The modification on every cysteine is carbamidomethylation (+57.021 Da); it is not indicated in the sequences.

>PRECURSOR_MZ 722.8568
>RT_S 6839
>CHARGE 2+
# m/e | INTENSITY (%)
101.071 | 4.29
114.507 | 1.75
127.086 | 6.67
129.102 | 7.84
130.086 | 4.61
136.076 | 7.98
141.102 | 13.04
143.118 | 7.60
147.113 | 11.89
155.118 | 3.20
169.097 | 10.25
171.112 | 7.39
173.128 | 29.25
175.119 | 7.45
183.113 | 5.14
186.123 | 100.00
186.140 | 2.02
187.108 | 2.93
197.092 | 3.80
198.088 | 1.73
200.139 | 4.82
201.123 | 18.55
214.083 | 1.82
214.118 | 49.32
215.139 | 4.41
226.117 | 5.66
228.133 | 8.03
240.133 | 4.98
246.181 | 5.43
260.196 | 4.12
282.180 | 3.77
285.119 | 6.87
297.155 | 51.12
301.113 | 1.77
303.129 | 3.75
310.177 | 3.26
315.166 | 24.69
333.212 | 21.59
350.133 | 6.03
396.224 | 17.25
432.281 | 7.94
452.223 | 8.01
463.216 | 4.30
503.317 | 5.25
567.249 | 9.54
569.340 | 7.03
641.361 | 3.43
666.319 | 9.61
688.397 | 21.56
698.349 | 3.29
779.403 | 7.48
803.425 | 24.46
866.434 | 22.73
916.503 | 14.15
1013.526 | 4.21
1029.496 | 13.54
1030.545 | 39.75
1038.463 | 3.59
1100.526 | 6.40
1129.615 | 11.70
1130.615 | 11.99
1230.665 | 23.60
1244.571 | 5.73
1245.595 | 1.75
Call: LSGSAYSLVDYNR
Assignment confidence: confident, 99%
Mods: none
Elemental formula: C63H97N17O22
Monoisotopic mass: 1443.6994 Da
Precursor error: -0.2 ppm
Share of listed intensity explained: 19%
Precursor neutral mass: 1443.699 Da
Ions assigned:
ion	m/z
imm Y	136.08
a2	173.13
y1	175.12
b2-H2O	183.11
b2	201.12
b3-H2O	240.13
internal SGSA	303.13
y3	452.22
y4	567.25
y7	866.43
y8	1029.50
y9	1100.53
y11	1244.57
Probable co-eluting peptide: NVTVNLDGQAVSVK (2+, m/z 722.39): y1 147.11, b2 214.12, y2 246.18, b3 315.17, y3 333.21, y4 432.28, y5 503.32, b6 641.36, y7 688.40, y8 803.43, y9 916.50, y10 1030.55, y11 1129.62, y12 1230.67

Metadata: Experimental condition: organism: cyanobacterial consortium (Candidatus Phormidium alkaliphilum with heterotrophic bacteria); material: cell pellet; treatment: 13C-bicarbonate (2% 13C); setting: stirred photobioreactor, 16:8 h light:dark. Protein digestion was performed with trypsin. Instrument used: Q Exactive. Fragmentation used: HCD.